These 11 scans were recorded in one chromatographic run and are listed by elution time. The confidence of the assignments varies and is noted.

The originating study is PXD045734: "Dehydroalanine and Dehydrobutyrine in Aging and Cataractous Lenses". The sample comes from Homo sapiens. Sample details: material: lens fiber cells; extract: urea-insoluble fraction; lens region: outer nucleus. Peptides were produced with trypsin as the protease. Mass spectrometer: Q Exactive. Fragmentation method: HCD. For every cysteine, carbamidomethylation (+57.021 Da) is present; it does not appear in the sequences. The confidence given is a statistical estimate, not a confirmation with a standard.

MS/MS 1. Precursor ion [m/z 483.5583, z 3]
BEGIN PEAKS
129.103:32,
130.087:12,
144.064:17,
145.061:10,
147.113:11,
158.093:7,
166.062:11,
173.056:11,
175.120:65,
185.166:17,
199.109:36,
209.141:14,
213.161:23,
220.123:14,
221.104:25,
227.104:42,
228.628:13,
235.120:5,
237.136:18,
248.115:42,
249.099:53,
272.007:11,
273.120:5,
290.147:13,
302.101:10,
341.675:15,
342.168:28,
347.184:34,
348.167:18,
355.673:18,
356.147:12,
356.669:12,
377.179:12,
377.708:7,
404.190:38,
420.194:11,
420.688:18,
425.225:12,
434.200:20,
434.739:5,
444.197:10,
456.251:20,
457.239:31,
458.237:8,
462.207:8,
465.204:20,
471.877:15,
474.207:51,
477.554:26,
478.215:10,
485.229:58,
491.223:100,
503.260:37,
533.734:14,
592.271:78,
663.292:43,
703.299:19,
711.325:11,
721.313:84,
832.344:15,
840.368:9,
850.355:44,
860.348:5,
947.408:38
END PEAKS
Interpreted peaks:
175.120  y1 +R
290.147  y2 +D
377.179  y3 +S
434.200  y4 +G
491.223  y5 +G
592.271  y6 +T
721.313  y7 +E
850.355  y8 +E
947.408  y9 +P
474.207  y9(2+)
158.093  y1-17
273.120  y2-17
703.299  y7-18
832.344  y8-18
465.204  y9-18(2+)
533.734  y10-18(2+)
248.115  b2-18
249.099  b2-17
347.184  b3-18
348.167  b3-17
485.229  b4-17
711.325  b6-17
355.673  b6-18(2+)
840.368  b7-17
420.194  b7-18(2+)
420.688  b7-17(2+)
477.554  p-18(3+)
145.061  int(GS)
199.109  int(PE-28)
209.141  int(HV-28)
227.104  int(PE)
235.120  int(HP)
237.136  int(HV)
356.147  int(PEE)
Matches:
#1 QHVHPEETGGSDR (prob. 0.99)
Modified residues: none
Cleavages seen: 9 of 12
Source protein: Ribonuclease 4 (RNASE4, P34096)
Observed mass: 1447.653 Da

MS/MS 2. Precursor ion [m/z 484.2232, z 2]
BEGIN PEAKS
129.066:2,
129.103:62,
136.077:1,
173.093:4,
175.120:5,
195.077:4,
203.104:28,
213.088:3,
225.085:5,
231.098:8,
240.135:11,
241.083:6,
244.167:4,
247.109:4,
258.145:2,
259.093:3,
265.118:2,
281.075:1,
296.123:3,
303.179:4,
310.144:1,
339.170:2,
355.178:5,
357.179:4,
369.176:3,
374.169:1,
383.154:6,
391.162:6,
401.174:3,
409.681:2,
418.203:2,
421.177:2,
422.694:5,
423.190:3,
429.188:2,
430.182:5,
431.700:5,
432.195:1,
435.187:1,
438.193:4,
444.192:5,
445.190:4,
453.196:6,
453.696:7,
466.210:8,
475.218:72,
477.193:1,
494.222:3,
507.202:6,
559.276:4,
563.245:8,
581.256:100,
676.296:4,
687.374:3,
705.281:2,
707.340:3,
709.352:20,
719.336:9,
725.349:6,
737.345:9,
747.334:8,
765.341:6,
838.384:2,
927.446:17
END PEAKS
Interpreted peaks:
175.120  y1 +R
453.196  y3 +MM[Oxidation]
581.256  y4 +Q
838.384  y6 +KE
258.145  b2 +EK
435.187  y3-18
563.245  y4-18
240.135  b2-18
369.176  b3-18
475.218  p-18(2+)
Matches:
#1 EKEQMM[Oxidation]R (prob. 0.55)
#2 EKEQM[Oxidation]MR (prob. 0.35)
Source protein: Ezrin (EZR, P15311)
Observed mass: 966.432 Da

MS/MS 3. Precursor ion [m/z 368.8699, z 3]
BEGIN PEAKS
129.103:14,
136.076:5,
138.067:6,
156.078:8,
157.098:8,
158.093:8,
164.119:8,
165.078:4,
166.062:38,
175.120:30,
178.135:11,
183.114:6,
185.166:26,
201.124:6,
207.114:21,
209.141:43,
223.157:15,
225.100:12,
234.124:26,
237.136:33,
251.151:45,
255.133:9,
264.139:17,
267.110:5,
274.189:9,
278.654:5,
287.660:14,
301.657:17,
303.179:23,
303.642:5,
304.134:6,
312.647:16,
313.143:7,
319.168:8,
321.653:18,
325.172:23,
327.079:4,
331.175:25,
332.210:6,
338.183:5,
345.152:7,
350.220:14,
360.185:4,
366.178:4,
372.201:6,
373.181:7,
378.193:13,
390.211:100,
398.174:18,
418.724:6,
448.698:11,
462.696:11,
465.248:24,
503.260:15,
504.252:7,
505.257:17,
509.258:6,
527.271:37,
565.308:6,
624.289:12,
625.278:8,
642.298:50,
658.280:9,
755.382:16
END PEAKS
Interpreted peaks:
175.120  y1 +R
303.179  y3 +GA
390.211  y4 +S
527.271  y5 +H
264.139  y5(2+)
642.298  y6 +D
321.653  y6(2+)
755.382  y7 +I
378.193  y7(2+)
331.175  y9(3+) +HV
251.151  b2 +IH
350.220  b3 +V
158.093  y1-17
372.201  y4-18
373.181  y4-17
509.258  y5-18
255.133  y5-18(2+)
624.289  y6-18
312.647  y6-18(2+)
418.724  y8-18(2+)
332.210  b3-18
223.157  a2
209.141  int(HV-28)
225.100  int(HS)
237.136  int(HV)
366.178  int(IDH)
465.248  int(HVID)
Matches:
#1 IHVIDHSGAR (prob. 0.99)
Modified residues: none
Cleavages seen: 8 of 9
Source protein: Tubulin-folding cofactor B (TBCB, Q99426)
Observed mass: 1103.588 Da

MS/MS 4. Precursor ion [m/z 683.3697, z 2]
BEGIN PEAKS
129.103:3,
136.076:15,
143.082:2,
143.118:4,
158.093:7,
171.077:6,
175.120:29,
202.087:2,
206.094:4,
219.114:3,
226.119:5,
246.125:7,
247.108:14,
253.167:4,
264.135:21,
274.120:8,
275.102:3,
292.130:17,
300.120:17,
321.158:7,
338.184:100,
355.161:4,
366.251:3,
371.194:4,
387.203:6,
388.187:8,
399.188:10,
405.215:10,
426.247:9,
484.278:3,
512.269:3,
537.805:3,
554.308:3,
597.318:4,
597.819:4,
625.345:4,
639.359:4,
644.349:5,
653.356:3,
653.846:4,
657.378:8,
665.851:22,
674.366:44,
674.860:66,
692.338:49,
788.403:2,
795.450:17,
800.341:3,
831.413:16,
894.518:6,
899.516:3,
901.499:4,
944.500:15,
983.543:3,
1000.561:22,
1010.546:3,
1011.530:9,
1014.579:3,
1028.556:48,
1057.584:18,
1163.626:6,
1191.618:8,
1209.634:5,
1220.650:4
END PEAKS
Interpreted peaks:
175.120  y1 +R
338.184  y2 +Y
692.338  y5 +PQE
537.805  y8(2+) +LLR
292.130  b2 +QY
405.215  b3 +L
899.516  b7
1028.556  b8 +E
1191.618  b9 +Y
158.093  y1-17
321.158  y2-17
831.413  y6-17
944.500  y7-17
1057.584  y8-17
1220.650  y9-17
274.120  b2-18
275.102  b2-17
387.203  b3-18
388.187  b3-17
657.378  b5-17
1010.546  b8-18
1011.530  b8-17
264.135  a2
1000.561  a8
1163.626  a9
674.366  p-18(2+)
674.860  p-17(2+)
226.119  int(PQ)
355.161  int(PQE)
136.076  imm Y
Matches:
#1 QYLLRPQEYR (prob. 0.99)
Modified residues: none
Cleavages seen: 6 of 9
Source protein: Gamma-crystallin C (CRYGC, P07315)
Observed mass: 1364.725 Da

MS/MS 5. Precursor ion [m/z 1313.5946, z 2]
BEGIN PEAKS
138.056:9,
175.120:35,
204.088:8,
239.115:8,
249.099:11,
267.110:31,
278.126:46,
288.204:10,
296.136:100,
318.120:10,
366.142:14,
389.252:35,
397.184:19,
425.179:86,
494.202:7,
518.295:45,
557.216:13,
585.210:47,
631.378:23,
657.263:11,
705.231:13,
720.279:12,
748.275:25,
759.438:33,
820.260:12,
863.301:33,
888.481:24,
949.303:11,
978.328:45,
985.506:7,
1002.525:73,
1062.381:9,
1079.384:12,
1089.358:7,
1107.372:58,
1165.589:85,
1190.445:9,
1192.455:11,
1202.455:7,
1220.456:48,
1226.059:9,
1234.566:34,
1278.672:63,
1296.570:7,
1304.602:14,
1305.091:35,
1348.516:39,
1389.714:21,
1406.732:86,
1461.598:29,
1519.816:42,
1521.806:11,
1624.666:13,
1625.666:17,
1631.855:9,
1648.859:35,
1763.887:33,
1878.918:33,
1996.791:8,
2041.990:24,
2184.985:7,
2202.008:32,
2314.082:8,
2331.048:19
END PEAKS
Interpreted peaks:
175.120  y1 +R
288.204  y2 +L
389.252  y3 +T
518.295  y4 +E
631.378  y5 +I
759.438  y6 +Q
888.481  y7 +E
1002.525  y8 +N
1165.589  y9 +Y
1278.672  y10 +L
1406.732  y11 +Q
1519.816  y12 +I
1648.859  y13 +E
1763.887  y14 +D
1878.918  y15 +D
2041.990  y16 +Y
2202.008  y17 +C
2331.048  y18 +E
1234.566  y19(2+) +H
296.136  b3 +SAH
425.179  b4 +E
585.210  b5 +C
748.275  b6 +Y
863.301  b7 +D
978.328  b8 +D
1107.372  b9 +E
1220.456  b10 +I
1348.516  b11 +Q
1461.598  b12 +L
1624.666  b13 +Y
985.506  y8-17
1389.714  y11-17
2184.985  y17-17
278.126  b3-18
1089.358  b9-18
1202.455  b10-18
397.184  a4
557.216  a5
720.279  a6
1079.384  a9
1192.455  a10
1305.091  p-17(2+)
239.115  int(HE-28)
249.099  int(HE-18)
267.110  int(HE)
1625.666  b13 iso1
Matches:
#1 SAHECYDDEIQLYNEQIETLR (prob. 0.99)
Modified residues: only the fixed ones
Cleavages seen: 19 of 20
Source protein: Filensin (BFSP1, Q12934)
Observed mass: 2625.175 Da

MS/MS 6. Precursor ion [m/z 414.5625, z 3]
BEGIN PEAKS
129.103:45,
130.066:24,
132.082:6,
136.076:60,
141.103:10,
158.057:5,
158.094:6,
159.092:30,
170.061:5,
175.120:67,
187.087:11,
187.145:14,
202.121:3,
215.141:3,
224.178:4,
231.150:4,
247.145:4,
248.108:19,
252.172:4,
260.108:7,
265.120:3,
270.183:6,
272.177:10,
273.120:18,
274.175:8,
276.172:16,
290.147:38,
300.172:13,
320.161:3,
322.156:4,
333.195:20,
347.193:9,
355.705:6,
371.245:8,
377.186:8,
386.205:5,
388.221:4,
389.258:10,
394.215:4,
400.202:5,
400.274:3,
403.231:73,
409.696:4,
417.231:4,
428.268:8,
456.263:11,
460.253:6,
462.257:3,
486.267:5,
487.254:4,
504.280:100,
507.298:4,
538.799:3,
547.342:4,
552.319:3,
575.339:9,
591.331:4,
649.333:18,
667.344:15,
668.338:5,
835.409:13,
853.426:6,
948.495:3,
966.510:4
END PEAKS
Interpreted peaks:
175.120  y1 +R
290.147  y2 +D
403.231  y3 +L
202.121  y3(2+)
504.280  y4 +T
667.344  y5 +Y
853.426  y6 +W
966.510  y7 +L
276.172  b2 +FK
389.258  b3 +L
575.339  b4 +W
158.094  y1-17
273.120  y2-17
386.205  y3-17
486.267  y4-18
487.254  y4-17
649.333  y5-18
835.409  y6-18
948.495  y7-18
538.799  y8-18(2+)
371.245  b3-18
547.342  a4
187.145  int(TL-28)
215.141  int(TL)
265.120  int(YT)
272.177  int(LW-28)
300.172  int(LW)
428.268  int(KLW)
591.331  int(KLWY)
136.076  imm Y
159.092  imm W
Matches:
#1 FKLWYTLDR (prob. 0.99)
Modified residues: none
Cleavages seen: 7 of 8
Source protein: NADH-cytochrome b5 reductase 3 (CYB5R3, P00387)
Observed mass: 1240.666 Da

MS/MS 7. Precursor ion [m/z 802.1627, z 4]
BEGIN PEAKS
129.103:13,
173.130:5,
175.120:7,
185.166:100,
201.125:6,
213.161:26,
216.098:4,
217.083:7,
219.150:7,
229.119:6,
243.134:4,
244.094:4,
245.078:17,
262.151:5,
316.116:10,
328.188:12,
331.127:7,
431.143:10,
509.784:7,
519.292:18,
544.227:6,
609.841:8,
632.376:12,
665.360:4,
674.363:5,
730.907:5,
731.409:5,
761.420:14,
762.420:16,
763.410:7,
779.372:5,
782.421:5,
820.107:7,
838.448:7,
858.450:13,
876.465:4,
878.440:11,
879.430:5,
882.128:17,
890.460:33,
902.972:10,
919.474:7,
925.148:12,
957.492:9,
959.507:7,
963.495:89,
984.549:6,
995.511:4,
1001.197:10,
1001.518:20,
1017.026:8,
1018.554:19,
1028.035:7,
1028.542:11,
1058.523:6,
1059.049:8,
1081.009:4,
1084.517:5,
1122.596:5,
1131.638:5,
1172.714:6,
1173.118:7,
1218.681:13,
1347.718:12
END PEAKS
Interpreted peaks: nothing assigned
Matches: unassigned
Observed mass: 3204.622 Da

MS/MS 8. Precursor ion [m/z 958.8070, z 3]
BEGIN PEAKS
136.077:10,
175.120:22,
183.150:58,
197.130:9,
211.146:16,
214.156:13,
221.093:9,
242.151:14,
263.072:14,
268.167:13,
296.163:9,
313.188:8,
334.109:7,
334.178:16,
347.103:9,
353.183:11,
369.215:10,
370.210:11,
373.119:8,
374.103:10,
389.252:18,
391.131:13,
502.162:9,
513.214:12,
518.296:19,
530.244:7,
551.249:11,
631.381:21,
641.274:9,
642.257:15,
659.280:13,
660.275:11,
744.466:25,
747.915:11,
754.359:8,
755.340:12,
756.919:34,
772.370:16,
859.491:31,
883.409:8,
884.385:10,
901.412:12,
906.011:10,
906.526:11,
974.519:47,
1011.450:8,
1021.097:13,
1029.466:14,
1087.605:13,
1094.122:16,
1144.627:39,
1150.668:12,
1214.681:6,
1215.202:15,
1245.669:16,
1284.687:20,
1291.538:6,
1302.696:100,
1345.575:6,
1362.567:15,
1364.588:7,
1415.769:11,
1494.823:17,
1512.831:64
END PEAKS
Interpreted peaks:
175.120  y1 +R
389.252  y3 +TI
518.296  y4 +E
631.381  y5 +L
744.466  y6 +I
859.491  y7 +D
974.519  y8 +D
1087.605  y9 +L
1144.627  y10 +G
1245.669  y11 +T
1302.696  y12 +G
1415.769  y13 +I
1512.831  y14 +P
756.919  y14(2+)
242.151  b2 +QL
313.188  b3 +A
370.210  b4 +G
530.244  b5 +C
659.280  b6 +E
772.370  b7 +L
901.412  b8 +E
1029.466  b9 +Q
1291.538  b11 +M[Oxidation]D
1362.567  b12 +A
1284.687  y12-18
1494.823  y14-18
747.915  y14-18(2+)
296.163  b3-17
353.183  b4-17
513.214  b5-17
641.274  b6-18
642.257  b6-17
754.359  b7-18
755.340  b7-17
883.409  b8-18
884.385  b8-17
214.156  a2
183.150  int(PI-28)
211.146  int(PI)
263.072  int(M[Oxidation]D)
268.167  int(PIG)
334.109  int(M[Oxidation]DA)
347.103  int(GCE)
369.215  int(PIGT)
391.131  int(QM[Oxidation]D)
Matches:
#1 QLAGCELEQM[Oxidation]DAPIGTGLDDILETIR (prob. 0.99)
Modified residues: oxidation on M10
Cleavages seen: 22 of 25
Source protein: Phakinin (BFSP2, Q13515)
Observed mass: 2873.399 Da

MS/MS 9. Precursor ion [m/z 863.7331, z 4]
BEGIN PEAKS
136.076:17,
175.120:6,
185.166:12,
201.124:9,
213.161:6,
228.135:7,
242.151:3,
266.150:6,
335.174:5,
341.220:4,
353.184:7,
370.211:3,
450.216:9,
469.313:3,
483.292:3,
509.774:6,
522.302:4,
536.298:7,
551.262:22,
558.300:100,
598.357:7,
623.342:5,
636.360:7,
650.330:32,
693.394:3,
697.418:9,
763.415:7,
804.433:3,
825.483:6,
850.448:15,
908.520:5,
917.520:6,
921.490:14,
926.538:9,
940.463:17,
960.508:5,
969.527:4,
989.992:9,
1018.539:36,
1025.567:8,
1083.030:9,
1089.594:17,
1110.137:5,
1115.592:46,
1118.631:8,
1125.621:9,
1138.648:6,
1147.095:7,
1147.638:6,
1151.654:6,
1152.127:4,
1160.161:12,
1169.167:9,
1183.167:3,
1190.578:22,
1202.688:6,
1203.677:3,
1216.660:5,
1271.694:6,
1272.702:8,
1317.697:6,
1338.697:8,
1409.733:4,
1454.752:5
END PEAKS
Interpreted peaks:
175.120  y1 +R
450.216  y4 +SGM
551.262  y5 +T
650.330  y6 +V
763.415  y7 +I
850.448  y8 +S
921.490  y9 +A
1018.539  y10 +P
509.774  y10(2+)
1115.592  y11 +P
558.300  y11(2+)
1317.697  y13 +TT
1454.752  y14 +H
1025.567  y19(2+)
1125.621  y21(2+) +SI
469.313  b4
598.357  b5 +E
697.418  b6 +V
825.483  b7 +Q
926.538  b8 +T
1089.594  b9 +Y
1202.688  b10 +I
1118.631  b19(2+)
1169.167  b20(2+) +T
960.508  y18-17(2+)
908.520  b8-18
536.298  b9-18(2+)
1271.694  b11-18
1272.702  b11-17
636.360  b11-18(2+)
693.394  b12-17(2+)
1110.137  b19-17(2+)
1160.161  b20-18(2+)
185.166  int(IV-28)
201.124  int(IS)
213.161  int(IV)
228.135  int(NL)
242.151  int(LQ)
266.150  int(PPA)
341.220  int(NLL)
353.184  int(PPAS)
370.211  int(LQQ)
483.292  int(ILQQ)
136.076  imm Y
Matches:
#1 KNLLEVQTYISILQQIIHTTPPASIVTSGMR (prob. 0.99)
Modified residues: none
Cleavages seen: 20 of 30
Source protein: Filensin (BFSP1, Q12934)
Observed mass: 3450.903 Da

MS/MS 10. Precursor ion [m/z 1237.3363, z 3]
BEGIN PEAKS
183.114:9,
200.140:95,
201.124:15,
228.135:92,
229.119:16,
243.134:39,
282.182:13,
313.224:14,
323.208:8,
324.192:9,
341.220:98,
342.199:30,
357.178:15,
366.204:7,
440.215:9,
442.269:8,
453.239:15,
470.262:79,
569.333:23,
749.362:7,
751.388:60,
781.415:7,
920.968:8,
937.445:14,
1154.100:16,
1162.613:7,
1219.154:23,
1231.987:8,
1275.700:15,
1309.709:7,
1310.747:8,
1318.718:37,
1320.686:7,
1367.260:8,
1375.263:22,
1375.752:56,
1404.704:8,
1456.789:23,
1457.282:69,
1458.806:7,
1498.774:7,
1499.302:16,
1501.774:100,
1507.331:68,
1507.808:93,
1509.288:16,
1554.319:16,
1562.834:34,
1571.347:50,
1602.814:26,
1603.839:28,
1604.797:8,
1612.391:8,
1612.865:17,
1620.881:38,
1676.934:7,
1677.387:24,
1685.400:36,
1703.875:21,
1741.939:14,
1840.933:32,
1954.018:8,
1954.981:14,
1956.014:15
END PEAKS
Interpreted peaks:
749.362  y6
937.445  y8 +TS
1501.774  y14
751.388  y14(2+)
1602.814  y15 +T
1703.875  y16 +T
1840.933  y17 +H
920.968  y17(2+)
1954.018  y18 +I
1318.718  y24(2+)
1375.263  y25(2+) +I
1456.789  y26(2+) +Y
1571.347  y28(2+) +QT
1620.881  y29(2+) +V
1685.400  y30(2+) +E
1741.939  y31(2+) +L
228.135  b2 +NL
341.220  b3 +L
470.262  b4 +E
569.333  b5 +V
1309.709  y24-18(2+)
1562.834  y28-17(2+)
323.208  b3-18
324.192  b3-17
453.239  b4-17
781.415  b7-17
200.140  a2
313.224  a3
442.269  a4
183.114  int(IS-18)
201.124  int(IS)
229.119  int(EV)
243.134  int(LE)
357.178  int(EVQ)
1457.282  y26(2+) iso1
Matches:
#1 NLLEVQTYISILQQIIHTTPPASIVTSGMREEK (prob. 0.99)
Modified residues: none
Cleavages seen: 14 of 32
Source protein: Filensin (BFSP1, Q12934)
Observed mass: 3708.987 Da

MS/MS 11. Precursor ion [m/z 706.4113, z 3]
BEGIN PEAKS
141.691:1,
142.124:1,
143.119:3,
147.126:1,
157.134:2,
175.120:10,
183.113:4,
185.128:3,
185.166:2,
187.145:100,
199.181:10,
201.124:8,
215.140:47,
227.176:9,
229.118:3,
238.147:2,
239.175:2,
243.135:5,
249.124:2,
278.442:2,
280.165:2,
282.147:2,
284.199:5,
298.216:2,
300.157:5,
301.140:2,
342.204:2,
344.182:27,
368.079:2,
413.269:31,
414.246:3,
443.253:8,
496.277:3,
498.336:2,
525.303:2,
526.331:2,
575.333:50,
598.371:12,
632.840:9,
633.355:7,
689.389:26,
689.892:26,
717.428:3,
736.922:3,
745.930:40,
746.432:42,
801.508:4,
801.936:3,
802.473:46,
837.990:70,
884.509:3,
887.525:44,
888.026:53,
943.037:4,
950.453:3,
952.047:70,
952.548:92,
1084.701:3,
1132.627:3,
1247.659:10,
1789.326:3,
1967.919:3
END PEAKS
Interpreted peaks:
175.120  y1 +R
598.371  y5
575.333  y9(2+)
632.840  y10(2+) +D
689.389  y11(2+) +L
745.930  y12(2+) +L
802.473  y13(2+) +L
837.990  y14(2+) +A
887.525  y15(2+) +V
952.047  y16(2+) +E
215.140  b2 +TL
344.182  b3 +E
443.253  b4 +V
884.509  y7-17
1132.627  y9-17
1247.659  y10-17
736.922  y12-18(2+)
943.037  y16-18(2+)
496.277  b5-18
187.145  a2
157.134  int(AL-28)
185.128  int(AL)
199.181  int(LL-28)
201.124  int(EV-28)
227.176  int(LL)
229.118  int(EV)
243.135  int(LE)
249.124  int(TF)
282.147  int(EVA-18)
284.199  int(VAL)
298.216  int(ALL)
300.157  int(EVA)
342.204  int(LEV)
689.892  y11(2+) iso1
746.432  y12(2+) iso1
888.026  y15(2+) iso1
952.548  y16(2+) iso1
Matches:
#1 TLEVALLLDTFFRPLNVR (prob. 0.99)
Modified residues: none
Cleavages seen: 10 of 17
Source protein: Disintegrin and metalloproteinase domain-containing protein 15 (ADAM15, Q13444)
Observed mass: 2116.212 Da